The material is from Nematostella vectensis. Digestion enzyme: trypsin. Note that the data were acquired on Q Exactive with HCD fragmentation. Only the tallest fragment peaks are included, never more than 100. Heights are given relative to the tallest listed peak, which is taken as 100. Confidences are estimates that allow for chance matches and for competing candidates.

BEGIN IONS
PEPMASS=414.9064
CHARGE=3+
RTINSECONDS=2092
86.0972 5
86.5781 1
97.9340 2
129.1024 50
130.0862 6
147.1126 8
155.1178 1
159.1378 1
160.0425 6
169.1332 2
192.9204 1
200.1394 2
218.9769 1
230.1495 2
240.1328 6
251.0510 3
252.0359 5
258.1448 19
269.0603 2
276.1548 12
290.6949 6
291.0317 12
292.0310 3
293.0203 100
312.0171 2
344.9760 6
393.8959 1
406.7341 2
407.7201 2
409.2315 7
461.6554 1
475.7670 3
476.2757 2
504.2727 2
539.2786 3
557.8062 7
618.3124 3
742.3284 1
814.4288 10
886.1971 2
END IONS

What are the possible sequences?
{"KATKPVNLDEK": "firm"}

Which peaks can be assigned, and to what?
ion	m/z
Imm-L/I	86.0972
y1-H2O	129.1024
y1-NH3	130.0862
y1	147.1126
b2	200.1394
y2-H2O	258.1448
y2	276.1548
y7++	407.7201
precursor-NH3+++	409.2315
b9-NH3++	475.7670
y4	504.2727
int PVNLD	539.2786
y10++	557.8062
y5	618.3124
y7	814.4288

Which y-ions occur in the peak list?
y1, y2, y4, y5, y7 and y10.

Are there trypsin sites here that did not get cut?
1 in total, after K1.

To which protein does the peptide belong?
Protein disulfide-isomerase (NEMVEDRAFT_v1g218982, A7SXD7), residues 468 to 478.

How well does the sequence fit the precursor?
Using the theoretical m/z of 414.9066, one obtains an error of -0.5 ppm.